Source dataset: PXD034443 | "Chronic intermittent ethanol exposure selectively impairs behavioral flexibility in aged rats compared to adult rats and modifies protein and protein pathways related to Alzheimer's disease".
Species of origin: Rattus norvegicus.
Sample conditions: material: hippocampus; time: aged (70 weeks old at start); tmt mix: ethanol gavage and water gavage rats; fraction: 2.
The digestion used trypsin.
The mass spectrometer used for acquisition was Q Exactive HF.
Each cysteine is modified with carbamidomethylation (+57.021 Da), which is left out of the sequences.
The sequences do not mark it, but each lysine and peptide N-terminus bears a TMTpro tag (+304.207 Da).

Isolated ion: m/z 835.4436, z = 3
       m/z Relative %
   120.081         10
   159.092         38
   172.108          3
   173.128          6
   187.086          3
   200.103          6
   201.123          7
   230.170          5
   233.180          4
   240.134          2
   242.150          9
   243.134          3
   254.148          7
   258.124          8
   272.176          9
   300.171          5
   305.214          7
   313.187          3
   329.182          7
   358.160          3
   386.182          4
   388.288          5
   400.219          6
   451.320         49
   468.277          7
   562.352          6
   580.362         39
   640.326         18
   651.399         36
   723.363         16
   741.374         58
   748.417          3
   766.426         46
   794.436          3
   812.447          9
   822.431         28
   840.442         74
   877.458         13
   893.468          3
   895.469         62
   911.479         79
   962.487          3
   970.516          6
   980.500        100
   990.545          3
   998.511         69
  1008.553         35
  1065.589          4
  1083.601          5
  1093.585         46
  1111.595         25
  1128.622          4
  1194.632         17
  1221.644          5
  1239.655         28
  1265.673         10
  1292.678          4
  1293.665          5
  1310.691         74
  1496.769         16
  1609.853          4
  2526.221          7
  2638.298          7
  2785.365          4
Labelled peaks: b7-18 = 980.500 | b6 = 911.479 | b5 = 840.442 | b10 = 1310.691 | b7 = 998.511 | y5 = 895.469 | b4 = 741.374 | y1 = 451.320 | y4 = 766.426 | b8-18 = 1093.585 | y2 = 580.362 | immonium W = 159.092 | y3 = 651.399 | y6 = 1008.553 | b5-18 = 822.431 | b9 = 1239.655 | b8 = 1111.595 | b3 = 640.326 | y7 = 1194.632 | b4-18 = 723.363 | b11 = 1496.769 | y5-18 = 877.458 | y8 = 1265.673 | int LQ = 242.150 | a5 = 812.447 | int WL-28 = 272.176 | int AW = 258.124 | whole tag = 305.214 | int TV = 201.123 | b1 = 468.277 | int SLQ = 329.182 | y2-18 = 562.352 | int TV-28 = 173.128 | int ASLQ = 400.219 | int QA = 200.103 | a7 = 970.516 | b9-18 = 1221.644 | b10-17 = 1293.665 | int WL = 300.171 | a8 = 1083.601 | b10-18 = 1292.678 | b12 = 1609.853 | int QAW = 386.182 | int LED = 358.160 | y6-18 = 990.545 | int QA-28 = 172.108 | int LE = 243.134 | b6-18 = 893.468 | y4-18 = 748.417 | int LQA = 313.187
Shortlist:
1. YGDTVASLQAWLEDAEK 99%
PTMs: only the fixed ones
Molecular formula: C100[13C]14H176N22[15N]4O36
Share of listed intensity explained: 94%
Bond coverage: 15 of 16
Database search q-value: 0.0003
Measured neutral mass: 2503.309 Da